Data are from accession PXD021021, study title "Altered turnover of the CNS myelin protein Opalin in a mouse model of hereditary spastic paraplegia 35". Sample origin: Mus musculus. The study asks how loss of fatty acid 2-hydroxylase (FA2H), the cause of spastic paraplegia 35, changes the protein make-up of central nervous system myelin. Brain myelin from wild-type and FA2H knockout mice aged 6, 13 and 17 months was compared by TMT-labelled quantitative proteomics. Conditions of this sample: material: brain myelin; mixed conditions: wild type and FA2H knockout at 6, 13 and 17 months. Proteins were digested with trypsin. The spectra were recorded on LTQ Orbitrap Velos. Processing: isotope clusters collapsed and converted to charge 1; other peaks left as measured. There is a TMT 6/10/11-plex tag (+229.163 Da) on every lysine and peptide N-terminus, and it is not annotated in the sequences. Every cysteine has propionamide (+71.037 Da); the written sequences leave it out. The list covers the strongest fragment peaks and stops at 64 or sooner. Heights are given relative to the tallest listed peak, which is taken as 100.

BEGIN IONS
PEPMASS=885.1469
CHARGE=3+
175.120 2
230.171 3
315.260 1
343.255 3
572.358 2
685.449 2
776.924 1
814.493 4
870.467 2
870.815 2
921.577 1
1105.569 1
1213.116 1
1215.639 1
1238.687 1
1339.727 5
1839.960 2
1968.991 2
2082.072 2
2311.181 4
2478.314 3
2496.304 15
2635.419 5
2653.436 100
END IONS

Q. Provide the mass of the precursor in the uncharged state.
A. 2652.419 Da. Working: subtract the proton mass 1.00728 from the m/z, then multiply by 3.

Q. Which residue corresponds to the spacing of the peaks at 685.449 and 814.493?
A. The difference is 129.044, which corresponds to glutamate (E), residue mass 129.043.

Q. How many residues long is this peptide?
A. The peptide is 19 residues long.

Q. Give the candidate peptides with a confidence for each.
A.
  LTQIETGENVTGMELEFKR (almost certain)

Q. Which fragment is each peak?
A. 175.120 y1 | 230.171 tag ion | 315.260 a1 | 343.255 b1 | 572.358 b3 | 685.449 b4 | 776.924 y11++ | 814.493 b5 | 921.577 y5 | 1105.569 y17++ | 1215.639 b9 | 1238.687 y8 | 1339.727 y9 | 1839.960 y14 | 1968.991 y15 | 2082.072 y16 | 2311.181 y18 | 2653.436 parent

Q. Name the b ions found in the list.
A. b1, b3, b4, b5 and b9.

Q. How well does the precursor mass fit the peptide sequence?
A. Compared with the calculated m/z (885.1472), the error amounts to -0.4 ppm.

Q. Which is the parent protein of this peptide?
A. Receptor-type tyrosine-protein phosphatase delta (Ptprd, Q64487), residues 1632 to 1650.